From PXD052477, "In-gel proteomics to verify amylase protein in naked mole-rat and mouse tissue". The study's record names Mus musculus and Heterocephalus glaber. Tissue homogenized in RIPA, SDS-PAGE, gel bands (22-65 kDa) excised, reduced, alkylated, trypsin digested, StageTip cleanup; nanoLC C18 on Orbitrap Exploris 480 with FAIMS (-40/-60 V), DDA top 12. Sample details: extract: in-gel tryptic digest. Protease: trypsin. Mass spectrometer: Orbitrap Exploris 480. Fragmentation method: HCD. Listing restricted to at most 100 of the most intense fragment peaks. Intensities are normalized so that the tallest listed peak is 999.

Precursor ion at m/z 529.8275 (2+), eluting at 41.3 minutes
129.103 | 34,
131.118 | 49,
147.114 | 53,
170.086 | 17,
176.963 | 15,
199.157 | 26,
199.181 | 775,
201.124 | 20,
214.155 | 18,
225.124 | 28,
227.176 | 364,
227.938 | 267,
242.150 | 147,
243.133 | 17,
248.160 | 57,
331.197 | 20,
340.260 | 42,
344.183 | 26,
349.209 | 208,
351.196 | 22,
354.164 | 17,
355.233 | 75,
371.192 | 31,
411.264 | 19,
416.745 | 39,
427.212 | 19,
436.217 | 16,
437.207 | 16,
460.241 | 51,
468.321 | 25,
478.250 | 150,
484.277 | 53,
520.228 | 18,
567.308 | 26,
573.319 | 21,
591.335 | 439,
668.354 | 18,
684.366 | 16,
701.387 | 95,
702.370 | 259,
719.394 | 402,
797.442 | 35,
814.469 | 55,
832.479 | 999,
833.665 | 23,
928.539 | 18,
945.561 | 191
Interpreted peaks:
m/z 147.114: y1 +K
m/z 248.160: y2 +T
m/z 349.209: y3 +T
m/z 478.250: y4 +E
m/z 591.335: y5 +L
m/z 719.394: y6 +Q
m/z 832.479: y7 +L
m/z 416.745: y7++
m/z 945.561: y8 +L
m/z 227.176: b2 +LL
m/z 340.260: b3 +L
m/z 468.321: b4 +Q
m/z 129.103: y1-H2O
m/z 331.197: y3-H2O
m/z 460.241: y4-H2O
m/z 573.319: y5-H2O
m/z 701.387: y6-H2O
m/z 702.370: y6-NH3
m/z 351.196: y6-H2O++
m/z 814.469: y7-H2O
m/z 928.539: y8-NH3
m/z 199.181: a2
m/z 214.155: internal LQ-CO
m/z 225.124: internal LE-H2O
m/z 242.150: internal LQ
m/z 243.133: internal LE
m/z 344.183: internal LET
m/z 355.233: internal LLQ
m/z 371.192: internal QLE
m/z 484.277: internal LQLE
Best candidate: LLLQLETTK
Estimated confidence: 0.99
Not ruled out: none
Explained intensity: 88%
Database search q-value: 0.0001
Protein match: Dynactin subunit 2 (Dctn2, A0AAX6RJY0)
Stretches of unproven order: none